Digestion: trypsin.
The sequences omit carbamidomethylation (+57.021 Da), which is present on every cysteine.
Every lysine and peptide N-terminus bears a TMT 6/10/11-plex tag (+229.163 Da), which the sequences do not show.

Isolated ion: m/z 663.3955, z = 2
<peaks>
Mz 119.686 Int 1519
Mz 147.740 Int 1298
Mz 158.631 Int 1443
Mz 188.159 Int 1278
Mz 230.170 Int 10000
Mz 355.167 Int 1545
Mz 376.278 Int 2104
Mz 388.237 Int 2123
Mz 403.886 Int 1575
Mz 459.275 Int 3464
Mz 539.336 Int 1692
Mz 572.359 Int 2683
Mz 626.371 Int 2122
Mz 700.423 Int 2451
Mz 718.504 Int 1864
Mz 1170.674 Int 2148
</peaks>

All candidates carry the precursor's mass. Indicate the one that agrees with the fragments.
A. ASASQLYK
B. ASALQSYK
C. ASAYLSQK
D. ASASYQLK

Option: B; peptide: ASALQSYK. Matches (b and y ions) = 4 for A, 7 for B, 3 for C and 3 for D.

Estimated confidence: confident
Peaks accounted for: 230.17: whole tag, 376.28: y1, 388.24: b2, 459.28: b3, 539.34: y2, 572.36: b4, 626.37: y3, 700.42: b5